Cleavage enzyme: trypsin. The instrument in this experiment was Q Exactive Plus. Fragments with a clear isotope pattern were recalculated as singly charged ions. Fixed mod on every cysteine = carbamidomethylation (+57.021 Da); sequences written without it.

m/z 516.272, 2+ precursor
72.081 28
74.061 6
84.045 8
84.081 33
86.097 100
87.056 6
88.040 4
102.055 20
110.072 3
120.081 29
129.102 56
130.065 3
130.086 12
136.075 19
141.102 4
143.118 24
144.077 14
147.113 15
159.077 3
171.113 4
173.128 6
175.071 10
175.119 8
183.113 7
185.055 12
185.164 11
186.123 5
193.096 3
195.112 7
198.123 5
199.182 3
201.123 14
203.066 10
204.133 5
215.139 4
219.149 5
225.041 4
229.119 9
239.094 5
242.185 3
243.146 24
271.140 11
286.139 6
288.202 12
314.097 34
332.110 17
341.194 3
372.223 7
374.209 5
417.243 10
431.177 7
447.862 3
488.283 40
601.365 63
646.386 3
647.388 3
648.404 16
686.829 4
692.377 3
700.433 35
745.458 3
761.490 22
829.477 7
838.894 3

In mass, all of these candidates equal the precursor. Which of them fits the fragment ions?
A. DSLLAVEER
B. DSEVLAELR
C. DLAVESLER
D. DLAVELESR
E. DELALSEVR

Candidate B: DSEVLAELR.

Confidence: confident
Labelled peaks: 72.08 (immonium V), 84.05 (immonium E-H2O), 86.10 (immonium L/I), 88.04 (a1), 102.06 (immonium E), 175.07 (a2), 175.12 (y1), 185.06 (b2-H2O), 201.12 (EV-CO internal), 203.07 (b2), 229.12 (EV internal), 288.20 (y2), 314.10 (b3-H2O), 332.11 (b3), 417.24 (y3), 431.18 (b4), 488.28 (y4), 601.37 (y5), 700.43 (y6), 829.48 (y7)